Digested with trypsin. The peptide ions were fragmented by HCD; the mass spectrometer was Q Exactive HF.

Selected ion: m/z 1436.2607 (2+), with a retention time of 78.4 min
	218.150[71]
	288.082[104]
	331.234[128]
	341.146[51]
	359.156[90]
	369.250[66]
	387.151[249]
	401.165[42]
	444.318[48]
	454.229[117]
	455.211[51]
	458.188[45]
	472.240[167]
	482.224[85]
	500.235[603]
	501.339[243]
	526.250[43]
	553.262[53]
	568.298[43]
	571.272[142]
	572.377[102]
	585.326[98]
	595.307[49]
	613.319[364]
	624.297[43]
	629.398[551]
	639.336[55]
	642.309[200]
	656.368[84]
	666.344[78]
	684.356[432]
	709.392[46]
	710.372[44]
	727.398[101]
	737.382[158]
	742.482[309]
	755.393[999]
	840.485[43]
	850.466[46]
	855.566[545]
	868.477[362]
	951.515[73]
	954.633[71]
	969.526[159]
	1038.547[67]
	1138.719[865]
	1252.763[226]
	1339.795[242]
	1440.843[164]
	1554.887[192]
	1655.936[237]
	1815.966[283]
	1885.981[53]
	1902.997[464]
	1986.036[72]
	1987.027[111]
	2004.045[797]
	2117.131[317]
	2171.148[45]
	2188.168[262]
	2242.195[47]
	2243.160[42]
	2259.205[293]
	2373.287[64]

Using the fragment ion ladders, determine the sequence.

The precursor m/z of 1436.2607 at charge 2+ translates to a neutral mass of 2870.507 Da.

y series, read from the C-terminus, starting from water plus a proton (19.018):
y2 218.150: +199.132 = a gap (could be A + K, in either order)
y3 331.234: +113.084 = L/I
y4 444.318: +113.084 = L/I
y5 501.339: +57.021 = G
y6 572.377: +71.038 = A
y7 629.398: +57.021 = G
y8 742.482: +113.084 = L/I
y9 855.566: +113.084 = L/I
y10 954.633: +99.067 = V
y12 1138.719: +184.086 = a gap (could be P + S, in either order)
y13 1252.763: +114.044 = N
y14 1339.795: +87.032 = S
y15 1440.843: +101.048 = T
y16 1554.887: +114.044 = N
y17 1655.936: +101.049 = T
y18 1815.966: +160.030 = C(+57.02)
y19 1902.997: +87.031 = S
y20 2004.045: +101.048 = T
y21 2117.131: +113.086 = L/I
y22 2188.168: +71.037 = A
y23 2259.205: +71.037 = A
From the final y ion to the full peptide (MH+): 612.31 = residues not identified by this step

Stepping through the b ions from the N-terminus, beginning from a proton (1.007):
b? 288.082: +287.075 = residues not identified by this step
b? 387.151: +99.069 = V
b? 500.235: +113.084 = L/I
b? 613.319: +113.084 = L/I
b? 684.356: +71.037 = A
b? 755.393: +71.037 = A
b? 868.477: +113.084 = L/I
b? 969.526: +101.049 = T

So far the sequence reads [287.075]VLLAALTSC[Carbamidomethyl]TNTSN[184.086]VLLGAGLL[199.132], with masses in place of the unread parts. I and L are not distinguished.

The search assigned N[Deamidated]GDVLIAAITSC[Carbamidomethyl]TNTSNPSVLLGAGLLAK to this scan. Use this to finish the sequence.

Gap 287.075 -> N[Deamidated]GD (287.075)
Gap 184.086 -> PS (184.085)
Gap 199.132 -> AK (199.132)
Whole peptide: calculated 2870.506 Da, measured 2870.507.

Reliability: firm
Ion assignments: 218.150 = y_2, 288.082 = b_3, 331.234 = y_3, 359.156 = a_4, 369.250 = int. LIAA, 387.151 = b_4, 444.318 = y_4, 472.240 = a_5, 482.224 = b_5-H2O, 500.235 = b_5, 501.339 = y_5, 572.377 = y_6, 585.326 = a_6, 595.307 = b_6-H2O, 613.319 = b_6, 629.398 = y_7, 666.344 = b_7-H2O, 684.356 = b_7, 727.398 = a_8, 737.382 = b_8-H2O, 742.482 = y_8, 755.393 = b_8, 840.485 = a_9, 850.466 = b_9-H2O, 855.566 = y_9, 868.477 = b_9, 951.515 = b_10-H2O, 954.633 = y_10, 969.526 = b_10, 1038.547 = b_11-H2O, 1138.719 = y_12, 1252.763 = y_13, 1339.795 = y_14, 1440.843 = y_15, 1554.887 = y_16, 1655.936 = y_17, 1815.966 = y_18, 1885.981 = y_19-NH3, 1902.997 = y_19, 1986.036 = y_20-H2O, 1987.027 = y_20-NH3, 2004.045 = y_20, 2117.131 = y_21, 2171.148 = y_22-NH3, 2188.168 = y_22, 2259.205 = y_23